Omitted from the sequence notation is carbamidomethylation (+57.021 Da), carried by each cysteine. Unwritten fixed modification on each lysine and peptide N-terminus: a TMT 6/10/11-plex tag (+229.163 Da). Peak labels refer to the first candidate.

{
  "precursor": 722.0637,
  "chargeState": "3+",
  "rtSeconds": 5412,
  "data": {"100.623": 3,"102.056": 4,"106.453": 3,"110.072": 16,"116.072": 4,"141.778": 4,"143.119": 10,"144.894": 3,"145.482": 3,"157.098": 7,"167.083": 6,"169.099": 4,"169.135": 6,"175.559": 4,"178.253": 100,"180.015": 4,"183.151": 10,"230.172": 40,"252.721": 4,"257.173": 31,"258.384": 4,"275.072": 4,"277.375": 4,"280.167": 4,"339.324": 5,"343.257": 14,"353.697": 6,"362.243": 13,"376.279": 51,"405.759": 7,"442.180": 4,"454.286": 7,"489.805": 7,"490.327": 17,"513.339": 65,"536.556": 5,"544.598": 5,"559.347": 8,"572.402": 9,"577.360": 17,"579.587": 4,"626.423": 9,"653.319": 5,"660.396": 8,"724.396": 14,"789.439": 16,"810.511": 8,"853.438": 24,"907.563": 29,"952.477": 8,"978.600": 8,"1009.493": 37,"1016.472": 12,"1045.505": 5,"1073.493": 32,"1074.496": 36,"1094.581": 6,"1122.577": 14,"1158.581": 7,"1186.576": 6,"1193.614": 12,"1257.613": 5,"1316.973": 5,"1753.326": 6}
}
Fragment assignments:
y1 +K 376.279
y2 +H 513.339
y2(2+) 257.173
y3 +I 626.423
y4(2+) +P 362.243
y5 +S 810.511
y5(2+) 405.759
y6 +P 907.563
y6(2+) 454.286
y7 +A 978.600
y7(2+) 489.805
b1 +I 343.257
b2 +F 490.327
b3 +S 577.360
b4 +M(+15.99) 724.396
b5 +E 853.438
b6 +M(+31.99) 1016.472
b7 +G 1073.493
b8 +I 1186.576
b9 +A 1257.613
b3-H2O 559.347
b4-CH4SO 660.396
b5-CH4SO 789.439
b6-CH4SO 952.477
b7-CH4SO 1009.493
b8-CH4SO 1122.577
b9-CH4SO 1193.614
a7 1045.505
a8 1158.581
AP internal 169.099
imm E 102.056
imm H 110.072
whole tag 230.172
b7 isotope 1074.496
Best candidate: IFSM(+15.99)EM(+31.99)GIAPSPIHK (0.90)
Mods: oxidation on M4 and dioxidation on M6
Elemental formula: C91[13C]8H160N20[15N]2O27S2
Calculated mass: 2163.1474 Da
Explained intensity: 70%
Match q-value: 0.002
Taxon: Desulfitobacterium hafniense
Precursor neutral mass: 2163.169 Da
Stretches of unproven order: none

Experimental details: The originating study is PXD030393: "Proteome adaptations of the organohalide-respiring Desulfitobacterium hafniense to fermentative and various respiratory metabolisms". The sample analysed here came from Desulfitobacterium hafniense DCB-2. Sample conditions: strain: DCB-2; material: cells; extract: OFF-Gel peptide fraction; fraction: 09. The digestion used trypsin. Fragmentation was carried out by HCD, with Orbitrap Fusion Lumos as the instrument.